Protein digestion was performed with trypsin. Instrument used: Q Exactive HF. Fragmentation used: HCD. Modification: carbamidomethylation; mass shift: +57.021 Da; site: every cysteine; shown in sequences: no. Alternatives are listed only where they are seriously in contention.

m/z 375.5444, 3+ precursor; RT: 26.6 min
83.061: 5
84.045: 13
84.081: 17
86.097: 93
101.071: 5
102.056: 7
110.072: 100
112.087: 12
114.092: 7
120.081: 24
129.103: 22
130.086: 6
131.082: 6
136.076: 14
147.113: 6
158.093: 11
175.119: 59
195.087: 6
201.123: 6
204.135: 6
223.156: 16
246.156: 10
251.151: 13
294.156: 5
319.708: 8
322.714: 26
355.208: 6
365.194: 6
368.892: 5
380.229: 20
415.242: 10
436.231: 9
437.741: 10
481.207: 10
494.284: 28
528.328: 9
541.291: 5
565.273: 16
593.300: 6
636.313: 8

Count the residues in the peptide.
9 residues long.

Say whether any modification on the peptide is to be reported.
No, there is none to report.

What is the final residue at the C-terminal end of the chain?
Arginine, symbol R.

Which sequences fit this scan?
HLDDVLTRR
How sure: almost certain

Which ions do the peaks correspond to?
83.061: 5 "?"
84.045: 13 "?"
84.081: 17 "?"
86.097: 93 "imm. L/I"
101.071: 5 "?"
102.056: 7 "?"
110.072: 100 "imm. H"
112.087: 12 "imm. R-NH3"
114.092: 7 "?"
120.081: 24 "?"
129.103: 22 "?"
130.086: 6 "?"
131.082: 6 "?"
136.076: 14 "?"
147.113: 6 "?"
158.093: 11 "y1-NH3"
175.119: 59 "y1"
195.087: 6 "?"
201.123: 6 "?"
204.135: 6 "?"
223.156: 16 "a2"
246.156: 10 "?"
251.151: 13 "b2"
294.156: 5 "?"
319.708: 8 "?"
322.714: 26 "y5++"
355.208: 6 "?"
365.194: 6 "?"
368.892: 5 "?"
380.229: 20 "y6++"
415.242: 10 "y3-NH3"
436.231: 9 "?"
437.741: 10 "y7++"
481.207: 10 "b4"
494.284: 28 "y8++"
528.328: 9 "y4-NH3"
541.291: 5 "?"
565.273: 16 "?"
593.300: 6 "?"
636.313: 8 "?"

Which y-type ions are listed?
y1, y5, y6, y7 and y8.

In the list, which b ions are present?
b2 and b4.